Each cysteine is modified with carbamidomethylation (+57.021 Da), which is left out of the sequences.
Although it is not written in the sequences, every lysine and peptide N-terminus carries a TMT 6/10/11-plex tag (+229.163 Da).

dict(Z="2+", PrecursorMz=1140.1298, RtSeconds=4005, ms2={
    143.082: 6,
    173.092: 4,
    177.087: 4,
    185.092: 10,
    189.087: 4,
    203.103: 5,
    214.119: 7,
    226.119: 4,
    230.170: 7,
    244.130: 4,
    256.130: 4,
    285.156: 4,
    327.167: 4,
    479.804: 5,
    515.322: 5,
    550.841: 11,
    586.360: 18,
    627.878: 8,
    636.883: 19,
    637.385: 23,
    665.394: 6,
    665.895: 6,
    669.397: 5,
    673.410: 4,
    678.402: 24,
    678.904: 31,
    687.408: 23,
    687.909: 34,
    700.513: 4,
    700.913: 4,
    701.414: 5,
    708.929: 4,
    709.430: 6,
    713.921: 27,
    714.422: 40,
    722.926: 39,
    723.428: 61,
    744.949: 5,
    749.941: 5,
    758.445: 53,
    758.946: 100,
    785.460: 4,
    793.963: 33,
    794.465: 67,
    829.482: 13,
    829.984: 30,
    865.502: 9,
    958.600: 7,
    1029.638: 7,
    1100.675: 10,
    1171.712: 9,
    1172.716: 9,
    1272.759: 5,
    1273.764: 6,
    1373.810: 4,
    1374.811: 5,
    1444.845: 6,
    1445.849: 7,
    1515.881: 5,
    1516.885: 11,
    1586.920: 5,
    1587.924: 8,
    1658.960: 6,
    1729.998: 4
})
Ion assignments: b10^2+ 13C at 723.428, b11^2+ at 758.445, b10-H2O^2+ 13C at 714.422, b10^2+ at 722.926, b12^2+ at 793.963, b10-H2O^2+ at 713.921, b13^2+ at 829.482, b6 at 1100.675, b7 13C at 1172.716, b7 at 1171.712, b12 13C at 1587.924, b5 at 1029.638, b10 13C at 1445.849, cleaved tag at 230.170, int(AAA) at 214.119, b4 at 958.600, b8 13C at 1273.764, b10 at 1444.845, b8 at 1272.759, b11 at 1515.881, b12 at 1586.920, b9 13C at 1374.811, int(AAAA) at 285.156, int(AAT) at 244.130, y2 at 177.087, b9 at 1373.810, int(AAT-H2O) at 226.119, b2 at 700.513
Top candidate: LKEEAAATTAAAAAATTTSA, 99%
Elemental formula: C91[13C]8H169N23[15N]2O35; Theoretical neutral mass: 2278.2422 Da; Intensity explained: 43%; Bond coverage: 12 of 19; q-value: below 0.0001; Observed mass: 2278.245 Da; Order not fixed by the main ion series: L1-K2, A14-T18, S19-A20

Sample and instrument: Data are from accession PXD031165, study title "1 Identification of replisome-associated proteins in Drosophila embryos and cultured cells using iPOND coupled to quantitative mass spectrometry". The sample analysed here came from Drosophila melanogaster. The sample: extract: iPOND streptavidin pull-down of EdU-labelled nascent chromatin; multiplexed conditions: EdU pulse and thymidine chase replicates. Protein cleavage by trypsin. Fragmentation mode: HCD.